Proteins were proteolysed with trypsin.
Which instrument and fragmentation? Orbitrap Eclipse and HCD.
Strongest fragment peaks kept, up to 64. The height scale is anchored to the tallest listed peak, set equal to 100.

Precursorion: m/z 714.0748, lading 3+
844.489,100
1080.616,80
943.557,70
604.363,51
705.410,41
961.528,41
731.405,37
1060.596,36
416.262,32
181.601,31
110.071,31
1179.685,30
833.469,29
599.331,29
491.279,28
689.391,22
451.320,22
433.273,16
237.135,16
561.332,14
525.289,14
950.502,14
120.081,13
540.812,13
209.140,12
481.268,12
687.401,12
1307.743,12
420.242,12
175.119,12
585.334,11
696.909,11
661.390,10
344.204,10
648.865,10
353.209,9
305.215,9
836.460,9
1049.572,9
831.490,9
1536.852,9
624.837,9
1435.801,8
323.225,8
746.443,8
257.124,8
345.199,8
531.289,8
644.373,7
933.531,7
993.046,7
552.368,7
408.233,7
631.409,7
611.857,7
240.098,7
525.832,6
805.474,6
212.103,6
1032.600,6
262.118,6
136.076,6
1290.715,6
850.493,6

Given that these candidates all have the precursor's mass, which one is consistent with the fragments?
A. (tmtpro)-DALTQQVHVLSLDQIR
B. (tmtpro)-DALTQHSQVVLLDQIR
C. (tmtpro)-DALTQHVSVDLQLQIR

Chosen: A ((tmtpro)-DALTQQVHVLSLDQIR).

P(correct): 99%
Interpreted peaks:
844.489	y7
1080.616	y9
943.557	y8
604.363	b3
705.410	b4
961.528	b6
731.405	y6
1060.596	b7
416.262	y3
110.071	immonium H
1179.685	y10
833.469	b5
599.331	b8^2+
491.279	b2
237.135	int. VH
540.812	y9^2+
209.140	int. VH-CO
687.401	b4-H2O
1307.743	y11
420.242	b1
175.119	y1
648.865	b9^2+
305.215	whole tag
1536.852	y13
1435.801	y12
257.124	int. QQ
531.289	y4
644.373	y5
933.531	a6
805.474	a5
1032.600	a7
1290.715	y11-NH3